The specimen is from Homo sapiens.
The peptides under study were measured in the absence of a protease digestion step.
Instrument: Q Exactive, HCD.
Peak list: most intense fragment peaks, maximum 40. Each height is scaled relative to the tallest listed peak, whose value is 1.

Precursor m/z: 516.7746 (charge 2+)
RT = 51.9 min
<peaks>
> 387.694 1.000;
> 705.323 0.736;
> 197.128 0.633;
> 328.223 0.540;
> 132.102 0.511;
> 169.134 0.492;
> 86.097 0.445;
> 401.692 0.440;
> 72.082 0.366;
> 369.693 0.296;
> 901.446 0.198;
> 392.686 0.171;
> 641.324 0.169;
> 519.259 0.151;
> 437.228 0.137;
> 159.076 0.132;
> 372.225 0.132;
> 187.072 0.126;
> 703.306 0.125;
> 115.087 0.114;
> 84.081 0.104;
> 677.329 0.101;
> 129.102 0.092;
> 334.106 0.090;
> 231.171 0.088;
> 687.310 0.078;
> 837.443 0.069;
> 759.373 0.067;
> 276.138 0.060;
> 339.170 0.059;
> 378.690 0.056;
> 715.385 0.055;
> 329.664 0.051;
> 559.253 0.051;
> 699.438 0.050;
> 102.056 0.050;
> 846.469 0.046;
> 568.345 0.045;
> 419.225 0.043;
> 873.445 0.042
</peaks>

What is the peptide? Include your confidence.
GEM[Oxidation]KSGVPVL
ID confidence: 99%

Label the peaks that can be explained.
* 72.082 = imm(V)
* 84.081 = imm(K-NH3)
* 86.097 = imm(L/I)
* 102.056 = imm(E)
* 132.102 = y1
* 159.076 = a2
* 169.134 = internal VP-CO
* 187.072 = b2
* 197.128 = internal VP
* 231.171 = y2
* 276.138 = internal M[Oxidation]K
* 328.223 = y3
* 334.106 = b3
* 372.225 = internal KSGV
* 392.686 = b8-H2O^2
* 401.692 = b8^2
* 641.324 = b7-CH4SO
* 677.329 = a7
* 687.310 = b7-H2O
* 699.438 = y7
* 705.323 = b7
* 837.443 = b9-CH4SO
* 846.469 = y8
* 873.445 = a9
* 901.446 = b9

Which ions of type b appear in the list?
b2, b3, b7, b8 and b9.

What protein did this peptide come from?
Programmed cell death protein 4 (PDCD4, Q53EL6), residues 194 to 203.